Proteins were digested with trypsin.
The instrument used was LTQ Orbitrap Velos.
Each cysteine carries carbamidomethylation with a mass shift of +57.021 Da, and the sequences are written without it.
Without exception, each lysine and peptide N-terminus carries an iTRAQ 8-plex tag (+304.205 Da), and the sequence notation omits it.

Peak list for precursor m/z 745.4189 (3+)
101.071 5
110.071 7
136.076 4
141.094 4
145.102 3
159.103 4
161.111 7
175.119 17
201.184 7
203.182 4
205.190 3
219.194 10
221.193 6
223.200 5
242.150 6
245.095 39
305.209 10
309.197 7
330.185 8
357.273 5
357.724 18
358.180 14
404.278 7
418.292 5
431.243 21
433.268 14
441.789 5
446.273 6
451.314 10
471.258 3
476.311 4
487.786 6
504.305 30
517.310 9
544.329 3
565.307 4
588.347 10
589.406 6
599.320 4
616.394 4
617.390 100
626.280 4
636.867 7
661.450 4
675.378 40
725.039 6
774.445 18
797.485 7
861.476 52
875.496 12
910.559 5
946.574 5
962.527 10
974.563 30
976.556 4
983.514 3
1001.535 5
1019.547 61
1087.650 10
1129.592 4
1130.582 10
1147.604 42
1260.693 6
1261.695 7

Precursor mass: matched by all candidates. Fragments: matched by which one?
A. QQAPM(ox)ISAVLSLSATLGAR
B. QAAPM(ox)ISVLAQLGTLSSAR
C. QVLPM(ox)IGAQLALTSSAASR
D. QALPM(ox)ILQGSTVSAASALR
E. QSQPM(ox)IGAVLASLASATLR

D: QALPM(ox)ILQGSTVSAASALR.

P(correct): 99%
Labelled peaks: 101.071 (imm(Q)), 175.119 (y1), 242.150 (int. LQ), 245.095 (int. PM(ox)), 358.180 (int. LPM(ox)), 433.268 (b1), 446.273 (y4), 476.311 (a2), 504.305 (b2), 517.310 (y5), 565.307 (y12-H2O++), 588.347 (y6), 599.320 (int. PM(ox)ILQ), 617.390 (b3), 675.378 (y7), 774.445 (y8), 797.485 (b5-CH4SO), 861.476 (b5), 875.496 (y9), 946.574 (a6), 962.527 (y10), 974.563 (b6), 1001.535 (y11-H2O), 1019.547 (y11), 1087.650 (b7), 1129.592 (y12-H2O), 1130.582 (y12-NH3), 1147.604 (y12), 1260.693 (y13), 1261.695 (y13 13C)